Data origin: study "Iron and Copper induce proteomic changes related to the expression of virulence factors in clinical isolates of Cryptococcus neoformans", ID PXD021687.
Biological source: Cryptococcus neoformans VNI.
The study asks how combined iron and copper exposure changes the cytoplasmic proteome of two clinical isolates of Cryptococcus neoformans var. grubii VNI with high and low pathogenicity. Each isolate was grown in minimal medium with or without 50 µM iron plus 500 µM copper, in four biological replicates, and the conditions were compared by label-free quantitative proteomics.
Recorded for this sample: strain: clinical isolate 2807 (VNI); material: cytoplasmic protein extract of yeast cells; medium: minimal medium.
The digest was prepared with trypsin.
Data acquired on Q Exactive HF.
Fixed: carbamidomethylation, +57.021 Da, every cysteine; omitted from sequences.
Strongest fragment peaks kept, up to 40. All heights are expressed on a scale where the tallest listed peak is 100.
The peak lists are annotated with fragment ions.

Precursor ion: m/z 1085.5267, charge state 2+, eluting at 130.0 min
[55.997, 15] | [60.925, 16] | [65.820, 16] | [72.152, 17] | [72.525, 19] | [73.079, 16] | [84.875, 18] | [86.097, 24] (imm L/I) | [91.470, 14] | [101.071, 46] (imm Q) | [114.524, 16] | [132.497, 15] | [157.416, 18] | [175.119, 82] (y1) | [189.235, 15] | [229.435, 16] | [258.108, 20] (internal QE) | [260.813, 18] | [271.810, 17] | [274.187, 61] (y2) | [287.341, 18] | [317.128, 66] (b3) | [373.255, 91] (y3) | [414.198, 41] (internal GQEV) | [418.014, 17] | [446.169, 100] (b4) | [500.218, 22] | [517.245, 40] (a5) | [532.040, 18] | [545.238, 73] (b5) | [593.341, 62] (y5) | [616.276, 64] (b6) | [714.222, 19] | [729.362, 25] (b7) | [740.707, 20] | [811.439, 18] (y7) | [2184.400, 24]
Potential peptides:
1. MGQEVAIDSLGEEFAGYVVR: 99%
Modifications: none
Matched intensity: 68%
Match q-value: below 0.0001
Precursor neutral mass: 2169.039 Da
Order taken from the database: M1-Q3, D8-E13, F14-A15, G16-Y17